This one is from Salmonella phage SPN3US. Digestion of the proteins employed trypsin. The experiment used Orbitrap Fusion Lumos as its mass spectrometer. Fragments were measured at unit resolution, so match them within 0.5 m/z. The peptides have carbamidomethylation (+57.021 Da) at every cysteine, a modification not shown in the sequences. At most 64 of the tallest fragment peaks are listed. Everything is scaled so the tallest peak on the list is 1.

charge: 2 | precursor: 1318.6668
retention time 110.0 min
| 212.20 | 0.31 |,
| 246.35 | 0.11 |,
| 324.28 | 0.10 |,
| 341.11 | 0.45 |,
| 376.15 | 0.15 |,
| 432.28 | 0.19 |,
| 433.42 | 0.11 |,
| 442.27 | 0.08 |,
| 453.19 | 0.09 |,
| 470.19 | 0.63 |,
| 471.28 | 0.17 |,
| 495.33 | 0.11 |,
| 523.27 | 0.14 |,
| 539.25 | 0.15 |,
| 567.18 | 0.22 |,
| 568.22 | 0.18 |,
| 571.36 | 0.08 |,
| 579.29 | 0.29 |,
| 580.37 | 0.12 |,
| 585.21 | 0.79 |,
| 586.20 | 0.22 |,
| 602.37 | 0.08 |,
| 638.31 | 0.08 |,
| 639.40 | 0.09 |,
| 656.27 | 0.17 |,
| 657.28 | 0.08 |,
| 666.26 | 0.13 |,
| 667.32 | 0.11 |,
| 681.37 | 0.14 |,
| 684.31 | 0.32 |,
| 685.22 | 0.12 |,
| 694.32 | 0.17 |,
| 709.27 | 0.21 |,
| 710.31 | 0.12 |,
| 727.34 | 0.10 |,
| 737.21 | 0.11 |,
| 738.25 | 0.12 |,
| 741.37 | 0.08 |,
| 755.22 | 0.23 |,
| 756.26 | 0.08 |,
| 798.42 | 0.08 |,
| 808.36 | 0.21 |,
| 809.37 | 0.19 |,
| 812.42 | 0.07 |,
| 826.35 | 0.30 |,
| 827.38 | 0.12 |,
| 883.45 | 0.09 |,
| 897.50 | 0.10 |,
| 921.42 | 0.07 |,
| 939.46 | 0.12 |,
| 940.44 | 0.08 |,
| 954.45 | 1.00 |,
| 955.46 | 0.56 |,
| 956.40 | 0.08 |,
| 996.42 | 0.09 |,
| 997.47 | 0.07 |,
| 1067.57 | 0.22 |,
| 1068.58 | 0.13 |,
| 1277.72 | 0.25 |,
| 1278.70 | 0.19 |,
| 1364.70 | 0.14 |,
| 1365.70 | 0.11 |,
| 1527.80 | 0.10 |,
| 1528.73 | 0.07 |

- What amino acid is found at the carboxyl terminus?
  That is lysine (K).

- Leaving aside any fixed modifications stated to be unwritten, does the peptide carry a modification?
  No, none.

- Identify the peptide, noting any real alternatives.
  GIPNEEDVAALYSPILPYDFWVK
Reliability: 90%
Other contenders: GIPNEEDAVALYSPILPYDFWVK [5%]
These differ by one swap of neighbours.

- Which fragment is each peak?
  432.28,y3+
579.29,y4+
694.32,y5+
954.45,y7+
1067.57,y8+
1277.72,y10+
1364.70,y11+
1527.80,y12+
755.22,b7+
996.42,b10+
737.21,b7-H2O+
738.25,b7-NH3+
727.34,a7+
826.35,a8+
897.50,a9+
580.37,y4+ M+1
756.26,b7+ M+1
955.46,y7+ M+1
1068.58,y8+ M+1
1278.70,y10+ M+1
1365.70,y11+ M+1
1528.73,y12+ M+1

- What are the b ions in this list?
  b7 and b10.